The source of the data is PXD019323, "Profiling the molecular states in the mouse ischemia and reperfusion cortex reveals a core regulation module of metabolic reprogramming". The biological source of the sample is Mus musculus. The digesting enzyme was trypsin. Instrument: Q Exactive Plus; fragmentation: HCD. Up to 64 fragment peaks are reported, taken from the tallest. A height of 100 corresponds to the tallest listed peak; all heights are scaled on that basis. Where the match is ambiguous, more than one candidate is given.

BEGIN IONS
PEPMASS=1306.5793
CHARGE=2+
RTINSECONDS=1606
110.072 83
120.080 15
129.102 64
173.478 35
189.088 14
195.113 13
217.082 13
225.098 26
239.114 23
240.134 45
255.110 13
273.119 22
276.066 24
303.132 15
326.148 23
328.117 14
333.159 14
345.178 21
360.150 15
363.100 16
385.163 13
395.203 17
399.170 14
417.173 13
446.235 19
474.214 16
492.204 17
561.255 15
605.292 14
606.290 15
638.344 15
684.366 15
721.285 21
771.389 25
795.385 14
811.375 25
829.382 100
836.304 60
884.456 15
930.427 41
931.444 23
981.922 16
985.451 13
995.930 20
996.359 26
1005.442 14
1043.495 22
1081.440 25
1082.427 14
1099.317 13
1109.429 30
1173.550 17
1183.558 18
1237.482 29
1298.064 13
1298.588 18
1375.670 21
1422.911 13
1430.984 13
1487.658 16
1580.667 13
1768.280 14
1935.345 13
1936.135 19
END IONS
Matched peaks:
mz,ion
492.20,y7
605.29,y8 +L
829.38,y10 +HS
930.43,y11 +T
1043.50,y12 +L
1375.67,y15 +GFQ
345.18,b3 +KES
474.21,b4 +E
561.26,b5 +S
721.29,b6 +C[+57.0215]
836.30,b7 +D
996.36,b8 +C[+57.0215]
1109.43,b9 +L
1237.48,b10 +Q
303.13,y4-H2O
360.15,y5-H2O
417.17,y6-H2O
811.38,y10-H2O
240.13,b2-H2O
995.93,b17-NH3(2+)
1298.06,precursor-NH3(2+)
189.09,internal-ES-CO
217.08,internal-ES
225.10,internal-HS
239.11,internal-TH
273.12,internal-GGGT
276.07,internal-C[+57.0215]D
326.15,internal-THS
333.16,internal-QGF
363.10,internal-SC[+57.0215]D
395.20,internal-HSLG
110.07,immonium H
120.08,immonium F
Top hit: KESESC[+57.0215]DC[+57.0215]LQGFQLTHSLGGGTGSG, very high, 99%
Formula: C105H166N32O42S2; Precursor mass error: +6.2 ppm; Matched intensity: 61%; Cleavages seen: 13 of 24; Order not shown by the fragments: K1-S3, G11-Q13, H16-S17, G19-G25